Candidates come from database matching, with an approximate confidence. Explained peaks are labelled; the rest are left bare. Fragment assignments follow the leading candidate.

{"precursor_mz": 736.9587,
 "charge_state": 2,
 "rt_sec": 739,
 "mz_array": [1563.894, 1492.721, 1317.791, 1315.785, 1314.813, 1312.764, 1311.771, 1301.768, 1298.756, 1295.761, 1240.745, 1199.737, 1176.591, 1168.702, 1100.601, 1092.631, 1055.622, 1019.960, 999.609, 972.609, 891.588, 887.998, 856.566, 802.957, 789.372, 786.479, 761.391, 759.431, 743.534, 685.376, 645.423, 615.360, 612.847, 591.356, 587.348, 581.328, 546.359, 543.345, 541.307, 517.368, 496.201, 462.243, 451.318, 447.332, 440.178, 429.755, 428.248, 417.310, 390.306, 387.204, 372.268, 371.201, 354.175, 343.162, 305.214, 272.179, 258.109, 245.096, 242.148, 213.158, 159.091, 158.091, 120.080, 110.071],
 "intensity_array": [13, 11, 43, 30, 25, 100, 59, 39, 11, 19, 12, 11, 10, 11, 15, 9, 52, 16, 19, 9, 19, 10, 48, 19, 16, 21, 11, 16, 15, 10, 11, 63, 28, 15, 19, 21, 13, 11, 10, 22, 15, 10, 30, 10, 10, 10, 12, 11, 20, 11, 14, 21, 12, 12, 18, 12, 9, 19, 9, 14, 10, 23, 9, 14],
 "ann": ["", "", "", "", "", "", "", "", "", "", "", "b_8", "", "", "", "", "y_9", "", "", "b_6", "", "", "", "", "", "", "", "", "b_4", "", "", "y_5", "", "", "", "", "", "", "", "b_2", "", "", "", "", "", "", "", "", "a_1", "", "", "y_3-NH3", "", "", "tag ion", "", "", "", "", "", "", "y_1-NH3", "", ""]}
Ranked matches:
- (tmtpro)-LVLLDNLNVR - high, 99%
Modifications: a TMTpro tag on the N-terminus; Mass error: -1.3 ppm; Explained intensity: 20%; Bonds covered: 6 of 9; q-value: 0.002; Organism: Homo sapiens; Observed mass: 1471.903 Da; Residues whose order the peaks leave open: L7-N8, V9-R10

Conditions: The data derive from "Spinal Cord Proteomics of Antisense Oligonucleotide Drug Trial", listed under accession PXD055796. Taxon: Homo sapiens. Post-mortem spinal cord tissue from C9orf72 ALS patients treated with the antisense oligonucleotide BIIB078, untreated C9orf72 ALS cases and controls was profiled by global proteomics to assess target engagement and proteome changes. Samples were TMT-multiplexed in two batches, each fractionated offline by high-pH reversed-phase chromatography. Protease used: trypsin. Note that the data were acquired on Orbitrap Astral with HCD fragmentation.